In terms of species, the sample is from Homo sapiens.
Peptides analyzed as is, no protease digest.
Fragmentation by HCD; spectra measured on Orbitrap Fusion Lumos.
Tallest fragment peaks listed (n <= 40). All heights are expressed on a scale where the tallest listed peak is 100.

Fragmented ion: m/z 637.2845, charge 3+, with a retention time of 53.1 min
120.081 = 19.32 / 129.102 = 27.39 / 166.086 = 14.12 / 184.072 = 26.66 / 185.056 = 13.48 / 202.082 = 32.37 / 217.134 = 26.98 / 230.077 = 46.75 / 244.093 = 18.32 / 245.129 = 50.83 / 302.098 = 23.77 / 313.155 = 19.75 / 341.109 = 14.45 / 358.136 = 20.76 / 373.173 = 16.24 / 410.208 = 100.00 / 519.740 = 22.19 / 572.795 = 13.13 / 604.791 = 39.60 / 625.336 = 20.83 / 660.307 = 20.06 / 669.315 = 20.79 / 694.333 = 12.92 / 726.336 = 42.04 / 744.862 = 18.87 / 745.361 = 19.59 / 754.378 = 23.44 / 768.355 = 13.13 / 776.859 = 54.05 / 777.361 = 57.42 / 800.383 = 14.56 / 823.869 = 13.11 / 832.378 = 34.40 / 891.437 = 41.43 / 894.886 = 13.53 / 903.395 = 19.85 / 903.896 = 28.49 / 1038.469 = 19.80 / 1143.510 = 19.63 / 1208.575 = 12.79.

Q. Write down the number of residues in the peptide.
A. It contains 16 residues.

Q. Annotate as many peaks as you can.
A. 410.208 (y3), 777.361 (y13^2+ iso1), 776.859 (y13^2+), 245.129 (internal-PF), 230.077 (b2), 726.336 (y12^2+), 891.437 (y7), 604.791 (y10^2+), 832.378 (y14-17^2+), 202.082 (a2), 217.134 (internal-PF-28), 754.378 (y6), 519.740 (y8^2+), 625.336 (y5), 669.315 (y11^2+), 358.136 (b3), 660.307 (y11-18^2+), 1038.469 (y8), 313.155 (y2), 745.361 (y13-64^2+ iso1), 120.081 (Imm-F), 744.862 (y13-64^2+), 244.093 (internal-DQ), 341.109 (b3-17), 166.086 (y1), 572.795 (y10-64^2+), 694.333 (y12-64^2+), 1208.575 (y10)

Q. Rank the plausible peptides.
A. NDQTNEGIM[Oxidation]HESKPFF
Assignment confidence: 0.99